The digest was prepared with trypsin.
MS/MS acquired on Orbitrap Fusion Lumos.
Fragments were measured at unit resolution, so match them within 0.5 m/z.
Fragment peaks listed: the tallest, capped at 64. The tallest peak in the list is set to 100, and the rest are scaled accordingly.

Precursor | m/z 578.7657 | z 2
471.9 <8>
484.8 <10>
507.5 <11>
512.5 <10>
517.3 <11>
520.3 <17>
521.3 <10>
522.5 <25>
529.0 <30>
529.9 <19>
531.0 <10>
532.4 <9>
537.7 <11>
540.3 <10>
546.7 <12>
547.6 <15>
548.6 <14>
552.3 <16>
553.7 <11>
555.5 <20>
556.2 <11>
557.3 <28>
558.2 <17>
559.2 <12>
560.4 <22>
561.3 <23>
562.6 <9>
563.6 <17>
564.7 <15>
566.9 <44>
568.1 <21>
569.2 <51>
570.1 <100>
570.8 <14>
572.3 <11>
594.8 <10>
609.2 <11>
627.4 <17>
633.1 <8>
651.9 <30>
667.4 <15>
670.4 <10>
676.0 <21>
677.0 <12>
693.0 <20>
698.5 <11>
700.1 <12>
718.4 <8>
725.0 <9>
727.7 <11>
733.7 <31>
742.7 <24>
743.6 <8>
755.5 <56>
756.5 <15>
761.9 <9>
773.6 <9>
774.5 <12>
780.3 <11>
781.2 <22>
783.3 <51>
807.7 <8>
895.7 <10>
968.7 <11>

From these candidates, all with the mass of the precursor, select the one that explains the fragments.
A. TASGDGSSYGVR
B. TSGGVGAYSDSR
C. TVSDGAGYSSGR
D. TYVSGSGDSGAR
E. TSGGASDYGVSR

B, peptide TSGGVGAYSDSR.

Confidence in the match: near certain, 99%
Peak labels: 570.1: p-H2O²⁺, 698.5: y6, 755.5: y7, 756.5: y7 iso1, 780.3: b9